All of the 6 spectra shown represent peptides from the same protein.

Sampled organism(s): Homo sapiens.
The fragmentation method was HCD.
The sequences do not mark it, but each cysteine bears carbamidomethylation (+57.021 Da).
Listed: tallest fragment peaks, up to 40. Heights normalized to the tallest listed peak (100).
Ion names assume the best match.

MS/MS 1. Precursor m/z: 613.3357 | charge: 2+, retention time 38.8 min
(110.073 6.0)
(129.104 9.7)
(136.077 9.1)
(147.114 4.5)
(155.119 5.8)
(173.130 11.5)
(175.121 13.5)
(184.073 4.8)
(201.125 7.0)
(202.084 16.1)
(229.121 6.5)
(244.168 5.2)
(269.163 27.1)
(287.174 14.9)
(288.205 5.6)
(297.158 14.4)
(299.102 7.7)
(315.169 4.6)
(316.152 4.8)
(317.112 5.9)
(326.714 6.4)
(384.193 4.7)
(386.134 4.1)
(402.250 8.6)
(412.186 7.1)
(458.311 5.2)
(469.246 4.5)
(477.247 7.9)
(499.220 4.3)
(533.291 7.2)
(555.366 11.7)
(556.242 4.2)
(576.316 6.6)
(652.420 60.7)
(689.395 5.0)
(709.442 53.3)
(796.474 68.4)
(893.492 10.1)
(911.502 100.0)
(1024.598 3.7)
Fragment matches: 175.121 y1 +R, 288.205 y2 +L, 458.311 y4 +GL, 555.366 y5 +P, 652.420 y6 +P, 326.714 y6^2, 709.442 y7 +G, 796.474 y8 +S, 911.502 y9 +D, 202.084 b3 +GGS, 315.169 b4 +I, 893.492 y9-18, 576.316 y12-17^2, 184.073 b3-18, 297.158 b4-18, 412.186 b5-18, 499.220 b6-18, 556.242 b7-18, 287.174 a4, 173.130 internal SI-28, 201.125 internal SI, 229.121 internal ID, 316.152 internal SID
Putative peptide: GGSIDSGPPGLLR
Confidence: secure, 99%

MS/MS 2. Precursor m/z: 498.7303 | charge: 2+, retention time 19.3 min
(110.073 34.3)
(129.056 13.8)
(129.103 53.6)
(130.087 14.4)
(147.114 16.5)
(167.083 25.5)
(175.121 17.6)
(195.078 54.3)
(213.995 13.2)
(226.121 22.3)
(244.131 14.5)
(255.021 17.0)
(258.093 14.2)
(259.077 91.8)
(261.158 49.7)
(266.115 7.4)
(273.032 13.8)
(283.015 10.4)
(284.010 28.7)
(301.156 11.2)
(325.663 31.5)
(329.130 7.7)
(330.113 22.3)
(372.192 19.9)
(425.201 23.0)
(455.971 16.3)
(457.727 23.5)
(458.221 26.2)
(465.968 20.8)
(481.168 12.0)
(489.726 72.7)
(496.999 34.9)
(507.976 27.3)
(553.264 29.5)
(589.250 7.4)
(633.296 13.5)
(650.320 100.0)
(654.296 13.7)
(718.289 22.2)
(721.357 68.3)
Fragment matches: 147.114 y1 +K, 261.158 y2 +N, 553.264 y4 +YE, 650.320 y5 +P, 325.663 y5^2, 721.357 y6 +A, 129.103 y1-18, 130.087 y1-17, 244.131 y2-17, 372.192 y3-18, 633.296 y5-17, 258.093 b2-18, 259.077 b2-17, 329.130 b3-18, 330.113 b3-17, 589.250 b5-18, 718.289 b6-18, 489.726 p-18^2
Putative peptide: QM(ox)APYENK
Confidence: secure, 99%

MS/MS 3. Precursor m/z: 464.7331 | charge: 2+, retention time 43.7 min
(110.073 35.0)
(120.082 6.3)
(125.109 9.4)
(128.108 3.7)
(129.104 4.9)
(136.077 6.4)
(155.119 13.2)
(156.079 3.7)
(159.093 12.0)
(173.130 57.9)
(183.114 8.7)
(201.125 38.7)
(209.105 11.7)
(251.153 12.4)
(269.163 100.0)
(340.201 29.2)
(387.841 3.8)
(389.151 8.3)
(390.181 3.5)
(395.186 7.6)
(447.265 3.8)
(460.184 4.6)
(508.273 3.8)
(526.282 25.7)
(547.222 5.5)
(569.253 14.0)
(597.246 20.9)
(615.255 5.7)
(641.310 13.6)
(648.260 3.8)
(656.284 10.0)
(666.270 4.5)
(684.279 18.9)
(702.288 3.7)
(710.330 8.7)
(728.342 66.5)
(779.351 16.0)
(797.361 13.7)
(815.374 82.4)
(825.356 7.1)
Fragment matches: 269.163 y2 +HL, 340.201 y3 +A, 526.282 y4 +W, 641.310 y5 +D, 728.342 y6 +S, 815.374 y7 +S, 201.125 b2 +LS, 797.361 b7, 251.153 y2-18, 508.273 y4-18, 710.330 y6-18, 183.114 b2-18, 779.351 b7-18, 390.181 b7-18^2, 173.130 a2, 209.105 internal AH, 389.151 internal SDW, 395.186 internal WAH, 460.184 internal SDWA, 110.073 immonium H, 159.093 immonium W
Putative peptide: LSSDWAHL
Confidence: secure, 99%

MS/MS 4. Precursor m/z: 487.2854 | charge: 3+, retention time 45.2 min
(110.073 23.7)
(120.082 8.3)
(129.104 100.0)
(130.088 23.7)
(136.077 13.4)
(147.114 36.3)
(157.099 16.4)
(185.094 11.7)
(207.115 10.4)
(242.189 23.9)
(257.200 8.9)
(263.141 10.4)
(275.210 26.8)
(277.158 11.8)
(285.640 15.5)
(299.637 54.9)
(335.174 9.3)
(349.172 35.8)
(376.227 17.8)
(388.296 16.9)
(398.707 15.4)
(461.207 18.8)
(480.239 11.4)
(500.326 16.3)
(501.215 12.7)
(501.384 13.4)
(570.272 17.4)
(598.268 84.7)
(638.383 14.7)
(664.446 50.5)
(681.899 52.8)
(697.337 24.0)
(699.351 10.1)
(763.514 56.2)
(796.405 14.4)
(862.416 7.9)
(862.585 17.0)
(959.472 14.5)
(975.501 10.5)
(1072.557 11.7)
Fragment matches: 147.114 y1 +K, 275.210 y2 +K, 388.296 y3 +L, 501.384 y4 +L, 664.446 y5 +Y, 763.514 y6 +V, 862.585 y7 +V, 500.326 y8^2 +H, 638.383 y10^2 +FE, 681.899 y11^2 +S, 185.094 b2 +PS, 461.207 b4 +FE, 598.268 b5 +H, 299.637 b5^2, 697.337 b6 +V, 349.172 b6^2, 796.405 b7 +V, 398.707 b7^2, 959.472 b8 +Y, 480.239 b8^2, 1072.557 b9 +L, 129.104 y1-18, 130.088 y1-17, 257.200 y2-18, 157.099 a2, 570.272 a5, 242.189 internal LK, 263.141 internal VY, 277.158 internal YL, 376.227 internal VYL, 501.215 internal SFEH, 110.073 immonium H, 120.082 immonium F, 136.077 immonium Y
Putative peptide: PSFEHVVYLLKK
Confidence: secure, 99%

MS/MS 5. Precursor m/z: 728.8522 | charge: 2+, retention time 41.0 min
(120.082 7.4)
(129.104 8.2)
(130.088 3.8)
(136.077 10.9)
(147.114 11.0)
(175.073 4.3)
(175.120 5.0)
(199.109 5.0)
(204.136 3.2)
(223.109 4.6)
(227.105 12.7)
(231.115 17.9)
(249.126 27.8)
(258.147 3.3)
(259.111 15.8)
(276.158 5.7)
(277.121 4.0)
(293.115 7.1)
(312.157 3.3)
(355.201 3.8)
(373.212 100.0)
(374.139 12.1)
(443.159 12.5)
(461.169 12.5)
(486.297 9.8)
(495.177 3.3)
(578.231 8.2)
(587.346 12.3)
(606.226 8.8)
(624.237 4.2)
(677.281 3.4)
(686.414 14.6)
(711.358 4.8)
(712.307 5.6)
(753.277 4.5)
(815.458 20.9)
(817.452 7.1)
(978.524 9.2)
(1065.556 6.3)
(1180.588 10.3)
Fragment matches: 147.114 y1 +K, 276.158 y2 +E, 373.212 y3 +P, 486.297 y4 +I, 587.346 y5 +T, 686.414 y6 +V, 815.458 y7 +E, 978.524 y8 +Y, 1065.556 y9 +S, 1180.588 y10 +D, 277.121 b2 +EF, 129.104 y1-18, 130.088 y1-17, 258.147 y2-18, 355.201 y3-18, 259.111 b2-18, 374.139 b3-18, 461.169 b4-18, 624.237 b5-18, 753.277 b6-18, 249.126 a2, 199.109 internal PE-28, 227.105 internal PE, 293.115 internal YE, 495.177 internal DSYE, 120.082 immonium F, 136.077 immonium Y
Putative peptide: EFDSYEVTIPEK
Confidence: secure, 99%

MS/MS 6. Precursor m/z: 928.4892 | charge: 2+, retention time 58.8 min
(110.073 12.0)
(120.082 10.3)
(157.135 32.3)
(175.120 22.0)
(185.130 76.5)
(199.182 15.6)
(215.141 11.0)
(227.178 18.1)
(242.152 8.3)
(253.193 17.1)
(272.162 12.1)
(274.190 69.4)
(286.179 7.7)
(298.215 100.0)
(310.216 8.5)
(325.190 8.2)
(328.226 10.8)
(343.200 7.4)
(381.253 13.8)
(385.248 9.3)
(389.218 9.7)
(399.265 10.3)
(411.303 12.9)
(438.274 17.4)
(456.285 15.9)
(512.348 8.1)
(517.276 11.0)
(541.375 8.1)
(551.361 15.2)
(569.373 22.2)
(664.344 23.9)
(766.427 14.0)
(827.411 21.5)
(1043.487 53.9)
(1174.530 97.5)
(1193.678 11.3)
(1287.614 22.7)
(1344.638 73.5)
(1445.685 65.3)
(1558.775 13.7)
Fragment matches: 175.120 y1 +R, 274.190 y2 +V, 389.218 y3 +D, 517.276 y4 +Q, 664.344 y5 +F, 827.411 y6 +Y, 1043.487 y8 +DT, 1174.530 y9 +M, 1287.614 y10 +I, 1344.638 y11 +G, 1445.685 y12 +T, 1558.775 y13 +L, 185.130 b2 +AI, 298.215 b3 +L, 411.303 b4 +L, 512.348 b5 +T, 569.373 b6 +G, 551.361 b6-18, 157.135 a2, 541.375 a6, 199.182 internal IL-28, 215.141 internal LT, 227.178 internal IL, 272.162 internal LTG, 310.216 internal LLT-18, 328.226 internal LLT, 385.248 internal LLTG, 120.082 immonium F
Putative peptide: AILLTGIMDTYFQDVR
Confidence: secure, 99%

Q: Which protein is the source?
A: Disintegrin and metalloproteinase domain-containing protein 30 (ADAM30, Q9UKF2).

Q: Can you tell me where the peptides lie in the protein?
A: EFDSYEVTIPEK (37-48), PSFEHVVYLLKK (153-164), QMAPYENK (182-189), AILLTGIMDTYFQDVR (230-245), LSSDWAHL (288-295), GGSIDSGPPGLLR (667-679).

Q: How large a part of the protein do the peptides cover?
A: Of 790 residues, they cover 69 (9%).